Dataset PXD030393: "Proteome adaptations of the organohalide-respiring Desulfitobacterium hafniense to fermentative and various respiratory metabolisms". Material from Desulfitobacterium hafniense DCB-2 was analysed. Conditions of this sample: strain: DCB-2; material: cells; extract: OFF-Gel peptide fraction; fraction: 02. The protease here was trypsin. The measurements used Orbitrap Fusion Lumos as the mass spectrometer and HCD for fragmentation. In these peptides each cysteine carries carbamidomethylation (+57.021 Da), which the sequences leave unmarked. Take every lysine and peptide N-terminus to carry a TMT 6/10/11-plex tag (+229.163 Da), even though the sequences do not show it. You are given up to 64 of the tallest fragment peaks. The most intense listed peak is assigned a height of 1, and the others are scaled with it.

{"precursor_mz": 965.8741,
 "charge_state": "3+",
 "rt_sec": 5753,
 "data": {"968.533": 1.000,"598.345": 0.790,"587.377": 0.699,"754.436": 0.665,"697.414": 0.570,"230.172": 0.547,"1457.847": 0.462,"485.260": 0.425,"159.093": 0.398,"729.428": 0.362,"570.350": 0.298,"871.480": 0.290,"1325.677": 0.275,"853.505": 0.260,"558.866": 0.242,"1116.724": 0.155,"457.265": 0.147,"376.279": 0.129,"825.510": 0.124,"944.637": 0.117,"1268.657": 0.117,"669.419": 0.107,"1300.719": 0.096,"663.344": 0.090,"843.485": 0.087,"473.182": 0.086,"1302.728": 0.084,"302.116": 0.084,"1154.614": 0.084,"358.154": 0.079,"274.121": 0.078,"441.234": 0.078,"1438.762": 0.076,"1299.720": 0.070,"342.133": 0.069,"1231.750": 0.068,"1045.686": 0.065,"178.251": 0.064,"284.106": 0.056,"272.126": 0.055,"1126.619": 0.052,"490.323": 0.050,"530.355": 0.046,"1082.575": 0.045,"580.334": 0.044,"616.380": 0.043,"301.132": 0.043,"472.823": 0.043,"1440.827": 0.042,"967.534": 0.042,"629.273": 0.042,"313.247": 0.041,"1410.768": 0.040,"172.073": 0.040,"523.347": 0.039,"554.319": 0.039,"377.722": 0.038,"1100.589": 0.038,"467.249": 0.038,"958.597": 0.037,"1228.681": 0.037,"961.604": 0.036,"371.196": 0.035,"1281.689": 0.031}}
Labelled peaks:
159.093,immonium W
172.073,NG internal
230.172,intact tag
272.126,GVD internal
274.121,DW-28 internal
301.132,WN internal
302.116,DW internal
342.133,PED internal
358.154,WNG internal
371.196,VGVD internal
376.279,y1
457.265,a3
467.249,b3-18
472.823,y4^2
473.182,DWNG internal
485.260,b3
490.323,y2
523.347,y5^2
530.355,ATK internal
558.866,y6^2
570.350,y3-17
580.334,b4-18
587.377,y3
598.345,b4
616.380,y7^2
669.419,a5
697.414,b5
729.428,y9^2
754.436,b6
825.510,a7
853.505,b7
871.480,PEDATK internal
944.637,y4
968.533,b8
1045.686,y5
1116.724,y6
1126.619,a9
1154.614,b9
1231.750,y7
1268.657,b10
1325.677,b11
1410.768,a12
1438.762,b12
1440.827,y9-17
1457.847,y9
Candidate: N(-17.03)GTIVGVDWNGIPEDATKPNK
Certainty: likely
Precursor neutral mass: 2894.600 Da